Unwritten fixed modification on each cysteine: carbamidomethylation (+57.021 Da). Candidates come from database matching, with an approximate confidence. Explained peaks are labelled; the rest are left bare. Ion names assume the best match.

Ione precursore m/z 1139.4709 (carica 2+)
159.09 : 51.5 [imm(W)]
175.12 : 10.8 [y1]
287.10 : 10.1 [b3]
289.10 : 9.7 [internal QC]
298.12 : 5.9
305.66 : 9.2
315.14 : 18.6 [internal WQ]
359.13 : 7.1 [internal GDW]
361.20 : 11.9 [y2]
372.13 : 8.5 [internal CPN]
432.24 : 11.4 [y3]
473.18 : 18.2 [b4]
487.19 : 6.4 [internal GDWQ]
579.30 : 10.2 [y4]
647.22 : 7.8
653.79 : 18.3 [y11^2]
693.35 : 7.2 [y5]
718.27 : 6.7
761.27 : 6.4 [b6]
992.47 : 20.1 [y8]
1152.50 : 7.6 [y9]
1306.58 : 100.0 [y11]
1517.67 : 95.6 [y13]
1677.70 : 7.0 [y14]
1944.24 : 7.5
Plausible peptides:
1. (+43.01)-AGDWQCPNPGCGNQNFAWR (prob. 85%)
Modified residues: carbamylation on the N-terminus
Formula: C96H132N32O30S2
Mass error: +1.9 ppm
Explained intensity: 92%
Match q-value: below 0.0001
Stretches of unproven order: A1-D3, P7-N8, P9-G10, G12-Q14

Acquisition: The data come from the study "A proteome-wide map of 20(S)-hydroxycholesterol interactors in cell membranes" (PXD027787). Taxonomy: Mus musculus. Experimental condition: strain: NIH3T3; material: cell lysate; extract: biotinylated 20(S)-hydroxycholesterol probe pulldown. The protein sample was treated with trypsin for digestion. MS2 fragmentation method: HCD.